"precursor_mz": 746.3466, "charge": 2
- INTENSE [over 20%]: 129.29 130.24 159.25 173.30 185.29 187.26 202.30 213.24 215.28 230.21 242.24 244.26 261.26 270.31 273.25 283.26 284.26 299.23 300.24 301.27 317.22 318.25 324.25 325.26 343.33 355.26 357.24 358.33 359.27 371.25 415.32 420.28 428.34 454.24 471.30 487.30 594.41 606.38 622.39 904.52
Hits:
* SNDATVGLQWHYT (0.99)
Modifications: none | Calculated monoisotopic mass: 1490.6790 Da | Error: -0.2 ppm | Explained intensity: 33% | Bond coverage: 6 of 12 | Measured neutral mass: 1490.679 Da | Specificity: one end was not made by the enzyme
Fragment assignments:
  159.25 imm(W)
  202.30 b2
  283.26 y2
  299.23 b3-18
  300.24 b3-17
  317.22 b3
  371.25 b4-17
  420.28 y3
  471.30 b5-18
  606.38 y4
  904.52 y7

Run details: Species: Apis mellifera. Sample details: material: hemocytes; extract: cell-surface tryptic shaving peptides. The protease here was trypsin. The instrument was Orbitrap Exploris 240, and the fragmentation method was HCD. MS2 resolution: low (0.5 m/z tolerance).